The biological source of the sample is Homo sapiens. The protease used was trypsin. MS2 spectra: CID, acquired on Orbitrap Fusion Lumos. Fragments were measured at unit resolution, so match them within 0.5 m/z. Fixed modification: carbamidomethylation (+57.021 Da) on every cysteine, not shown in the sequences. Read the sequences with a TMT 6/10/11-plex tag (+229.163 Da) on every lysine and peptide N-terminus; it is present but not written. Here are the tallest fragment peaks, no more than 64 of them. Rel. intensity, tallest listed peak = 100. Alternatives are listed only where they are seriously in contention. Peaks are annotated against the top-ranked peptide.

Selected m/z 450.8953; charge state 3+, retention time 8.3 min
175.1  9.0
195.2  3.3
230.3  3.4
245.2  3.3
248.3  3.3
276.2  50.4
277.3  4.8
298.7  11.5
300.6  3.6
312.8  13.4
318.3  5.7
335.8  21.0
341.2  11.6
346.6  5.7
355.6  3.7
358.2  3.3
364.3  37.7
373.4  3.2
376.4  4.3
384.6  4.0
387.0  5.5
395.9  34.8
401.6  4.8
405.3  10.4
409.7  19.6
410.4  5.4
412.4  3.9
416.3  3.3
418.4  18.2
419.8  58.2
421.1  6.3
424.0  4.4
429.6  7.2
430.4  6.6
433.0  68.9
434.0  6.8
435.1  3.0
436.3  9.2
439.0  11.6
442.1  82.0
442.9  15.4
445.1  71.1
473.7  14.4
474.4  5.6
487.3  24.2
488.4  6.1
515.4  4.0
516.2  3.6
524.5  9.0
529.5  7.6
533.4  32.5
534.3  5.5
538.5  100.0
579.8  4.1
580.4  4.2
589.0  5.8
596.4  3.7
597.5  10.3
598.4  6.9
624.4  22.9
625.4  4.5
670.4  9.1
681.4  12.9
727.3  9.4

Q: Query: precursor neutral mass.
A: 1349.664 Da, calculated as (m/z − 1.00728) × 3.

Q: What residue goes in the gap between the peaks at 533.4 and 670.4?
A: The distance between the peaks is 137.0, which fits the residue mass of histidine (H), 137.1.

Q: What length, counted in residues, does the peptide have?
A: Peptide length = 9 residues.

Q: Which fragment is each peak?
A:
175.1  y1
276.2  y2
405.3  y3
533.4  y4
670.4  y5
335.8  y5++
727.3  y6
364.3  y6++
433.0  y7++
358.2  b1
487.3  b2
624.4  b3
312.8  b3++
681.4  b4
341.2  b4++
409.7  b5++
473.7  b6++
538.5  b7++
596.4  a3
445.1  prec-H2O+++
488.4  b2 iso1
534.3  y4 iso1
625.4  b3 iso1

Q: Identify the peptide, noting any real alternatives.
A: QEHGHQETR (near certain, 99%)

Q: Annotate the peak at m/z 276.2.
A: For m/z 276.2, the assignment is y2: the last 2 residues (TR), charge 1+.

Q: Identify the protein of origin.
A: Pre-mRNA-splicing factor CWC22 homolog (CWC22, Q9HCG8), residues 749 to 757.

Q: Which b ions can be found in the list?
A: b1, b2, b3, b4, b5, b6 and b7.

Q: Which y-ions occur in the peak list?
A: y1, y2, y3, y4, y5, y6 and y7.